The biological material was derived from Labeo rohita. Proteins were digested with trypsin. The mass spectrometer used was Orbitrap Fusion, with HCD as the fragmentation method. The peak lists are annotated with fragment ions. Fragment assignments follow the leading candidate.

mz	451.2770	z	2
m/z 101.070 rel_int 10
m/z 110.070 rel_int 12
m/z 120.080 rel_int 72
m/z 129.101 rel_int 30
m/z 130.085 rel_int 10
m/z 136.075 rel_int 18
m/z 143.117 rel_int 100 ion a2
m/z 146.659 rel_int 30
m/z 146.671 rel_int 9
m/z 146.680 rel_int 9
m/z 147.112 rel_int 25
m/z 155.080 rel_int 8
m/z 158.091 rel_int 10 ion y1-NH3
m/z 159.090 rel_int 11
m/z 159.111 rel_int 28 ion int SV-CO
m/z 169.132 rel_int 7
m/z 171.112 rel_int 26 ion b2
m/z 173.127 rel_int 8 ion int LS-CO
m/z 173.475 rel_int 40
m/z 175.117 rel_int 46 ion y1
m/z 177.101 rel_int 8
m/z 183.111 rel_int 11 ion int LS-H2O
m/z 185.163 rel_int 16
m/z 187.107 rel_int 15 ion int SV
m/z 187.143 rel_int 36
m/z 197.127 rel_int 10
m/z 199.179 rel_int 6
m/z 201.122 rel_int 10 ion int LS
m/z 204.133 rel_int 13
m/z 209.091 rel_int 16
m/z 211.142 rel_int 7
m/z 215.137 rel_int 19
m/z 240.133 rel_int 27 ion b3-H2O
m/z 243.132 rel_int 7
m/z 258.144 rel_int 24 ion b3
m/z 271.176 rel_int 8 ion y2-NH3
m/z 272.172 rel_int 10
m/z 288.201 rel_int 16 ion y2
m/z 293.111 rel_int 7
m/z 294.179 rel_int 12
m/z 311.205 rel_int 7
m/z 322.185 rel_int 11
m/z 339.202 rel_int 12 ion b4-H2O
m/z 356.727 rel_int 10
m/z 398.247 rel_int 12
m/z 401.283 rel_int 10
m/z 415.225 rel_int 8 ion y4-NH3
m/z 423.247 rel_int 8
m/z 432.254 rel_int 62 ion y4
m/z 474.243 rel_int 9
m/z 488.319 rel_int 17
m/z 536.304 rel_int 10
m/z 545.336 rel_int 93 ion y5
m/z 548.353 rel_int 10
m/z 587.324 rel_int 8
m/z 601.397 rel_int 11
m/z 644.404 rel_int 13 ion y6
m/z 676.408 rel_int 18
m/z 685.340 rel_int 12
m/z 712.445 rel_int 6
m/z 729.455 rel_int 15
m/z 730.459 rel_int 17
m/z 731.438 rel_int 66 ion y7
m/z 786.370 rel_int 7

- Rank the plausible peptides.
  GLSVIGSLR
Estimated confidence: confident, 99%

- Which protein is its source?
  RUN and SH3 domain-containing 1 isoform X2 (ROHU_010104, A0A498M085), residues 52 to 60; the same sequence is also encoded elsewhere (other genes: 1).